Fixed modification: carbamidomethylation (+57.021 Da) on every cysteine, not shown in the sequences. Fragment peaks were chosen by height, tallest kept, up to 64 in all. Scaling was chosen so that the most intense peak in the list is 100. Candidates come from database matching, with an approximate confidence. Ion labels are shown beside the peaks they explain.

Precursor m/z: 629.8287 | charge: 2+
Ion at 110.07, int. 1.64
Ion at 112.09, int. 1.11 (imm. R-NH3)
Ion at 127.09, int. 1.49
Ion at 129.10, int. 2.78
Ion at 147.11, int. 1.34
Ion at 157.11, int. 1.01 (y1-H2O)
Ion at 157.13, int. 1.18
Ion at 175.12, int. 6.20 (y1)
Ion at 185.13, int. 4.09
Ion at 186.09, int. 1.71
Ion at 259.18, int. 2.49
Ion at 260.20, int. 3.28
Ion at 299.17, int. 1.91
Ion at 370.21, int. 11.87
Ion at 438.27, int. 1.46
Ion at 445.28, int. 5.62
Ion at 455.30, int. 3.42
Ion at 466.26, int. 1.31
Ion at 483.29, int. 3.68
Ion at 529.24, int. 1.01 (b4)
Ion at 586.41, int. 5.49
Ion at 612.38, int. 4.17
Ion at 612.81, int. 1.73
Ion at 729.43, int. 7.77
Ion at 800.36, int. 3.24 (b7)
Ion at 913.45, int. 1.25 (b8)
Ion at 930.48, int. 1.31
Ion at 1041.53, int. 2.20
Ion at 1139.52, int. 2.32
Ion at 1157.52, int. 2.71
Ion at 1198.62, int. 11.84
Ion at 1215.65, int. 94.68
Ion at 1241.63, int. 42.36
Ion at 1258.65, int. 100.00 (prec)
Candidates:
- RENEAAELK[Carbamyl]R (possible)
Observed mass: 1257.643 Da

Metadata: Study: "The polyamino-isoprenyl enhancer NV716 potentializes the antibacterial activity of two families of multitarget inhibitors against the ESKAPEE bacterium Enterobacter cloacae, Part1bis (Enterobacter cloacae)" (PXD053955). Biological source: Enterobacter cloacae. Experimental condition: strain: ATCC 23355; material: cell lysate; extract: streptavidin enrichment of click-labelled proteins. Proteins were cut into peptides with trypsin. Instrument | Q Exactive Plus. Processing: isotope clusters collapsed and converted to charge 1; other peaks left as measured.